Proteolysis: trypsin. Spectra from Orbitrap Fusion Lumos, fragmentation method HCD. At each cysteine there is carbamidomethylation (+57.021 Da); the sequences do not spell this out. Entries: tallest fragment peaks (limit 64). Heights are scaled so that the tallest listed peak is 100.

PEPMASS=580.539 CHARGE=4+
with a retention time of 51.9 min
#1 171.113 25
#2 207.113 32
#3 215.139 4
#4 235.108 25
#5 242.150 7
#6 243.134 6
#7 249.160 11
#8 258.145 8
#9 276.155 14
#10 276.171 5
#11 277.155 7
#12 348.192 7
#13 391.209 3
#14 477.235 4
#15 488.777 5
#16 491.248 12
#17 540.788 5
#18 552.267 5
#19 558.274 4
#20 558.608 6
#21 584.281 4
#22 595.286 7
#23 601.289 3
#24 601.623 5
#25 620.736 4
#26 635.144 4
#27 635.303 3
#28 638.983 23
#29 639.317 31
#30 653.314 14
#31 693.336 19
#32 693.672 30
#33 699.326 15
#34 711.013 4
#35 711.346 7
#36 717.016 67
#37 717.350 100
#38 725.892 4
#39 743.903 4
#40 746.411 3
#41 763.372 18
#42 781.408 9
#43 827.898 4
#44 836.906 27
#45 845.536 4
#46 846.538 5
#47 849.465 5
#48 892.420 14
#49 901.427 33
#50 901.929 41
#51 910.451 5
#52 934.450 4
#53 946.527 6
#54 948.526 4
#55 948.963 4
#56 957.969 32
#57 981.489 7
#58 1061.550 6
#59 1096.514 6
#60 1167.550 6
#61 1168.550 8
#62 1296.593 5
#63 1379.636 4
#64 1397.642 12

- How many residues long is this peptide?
  Residues: 20.

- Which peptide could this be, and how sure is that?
  GIAYIEFKTEADAEKTFEEK (near certain)

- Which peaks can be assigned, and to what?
  y2 276.155
y4 552.267
y5 653.314
y6 781.408
y6(2+) 391.209
y7 910.451
y8 981.489
y8(2+) 491.248
y9 1096.514
y10 1167.550
y10(2+) 584.281
y11 1296.593
y12 1397.642
y12(2+) 699.326
y13(2+) 763.372
y14(2+) 836.906
y14(3+) 558.274
y15(2+) 901.427
y15(3+) 601.289
y17(3+) 693.336
y18(3+) 717.016
b2 171.113
b3 242.150
b17(2+) 957.969
b17(3+) 638.983
y2-H2O 258.145
y5-H2O 635.303
y12-H2O 1379.636
y14-H2O(2+) 827.898
y15-H2O(2+) 892.420
b17-H2O(2+) 948.963
int(AY-CO) 207.113
int(IE-CO) 215.139
int(AY) 235.108
int(IE) 243.134
int(YI-CO) 249.160
int(FK) 276.171
int(YI) 277.155
int(IAY) 348.192
int(AYIE) 477.235
y14(3+) isotope 558.608
y15(3+) isotope 601.623
b17(3+) isotope 639.317
y17(3+) isotope 693.672
y18(3+) isotope 717.350
y15(2+) isotope 901.929
y10 isotope 1168.550

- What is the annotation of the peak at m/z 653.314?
  m/z: 653.314 | Ion: y5 | Description: the last 5 residues (TFEEK), charge 1+

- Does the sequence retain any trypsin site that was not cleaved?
  2; cleavage was missed after K8 and K15.

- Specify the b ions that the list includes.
  b2, b3 and b17.

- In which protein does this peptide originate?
  Nucleolin (NCL, P19338), residues 430 to 449.